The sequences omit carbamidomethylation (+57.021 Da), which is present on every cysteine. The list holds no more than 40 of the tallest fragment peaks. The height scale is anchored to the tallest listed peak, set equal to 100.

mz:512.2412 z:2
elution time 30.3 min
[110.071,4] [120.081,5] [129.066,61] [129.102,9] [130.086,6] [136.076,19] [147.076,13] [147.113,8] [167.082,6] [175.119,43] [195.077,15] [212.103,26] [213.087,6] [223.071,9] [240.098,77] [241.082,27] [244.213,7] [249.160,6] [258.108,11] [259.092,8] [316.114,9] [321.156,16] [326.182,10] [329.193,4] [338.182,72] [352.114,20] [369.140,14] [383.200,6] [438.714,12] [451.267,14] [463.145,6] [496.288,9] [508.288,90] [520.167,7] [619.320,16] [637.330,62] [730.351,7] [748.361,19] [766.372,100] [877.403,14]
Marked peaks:
175.119: y1 +R
338.182: y2 +Y
451.267: y3 +I
508.288: y4 +G
637.330: y5 +E
766.372: y6 +E
258.108: b2 +EQ
321.156: y2-NH3
619.320: y5-H2O
748.361: y6-H2O
877.403: y7-NH3
438.714: y7-H2O²⁺
240.098: b2-H2O
241.082: b2-NH3
369.140: b3-H2O
259.092: EE internal
316.114: EEG internal
136.076: imm(Y)
Assignment: EQEEGIYR
Probability correct: 99%
Mods: none | Calculated monoisotopic mass: 1022.4669 Da | Matched intensity: 71% | Observed mass: 1022.468 Da

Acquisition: Sample organism: Entamoeba histolytica HM-1:IMSS. Experimental condition: strain: HM-1:IMSS; material: trophozoites; genotype: empty vector (pEhEx-HA mock); treatment: DSP crosslinking; medium: BIS medium; extract: anti-HA co-immunoprecipitation eluate. Proteins were cut into peptides with trypsin. The mass spectrometer used for acquisition was Orbitrap Fusion Lumos.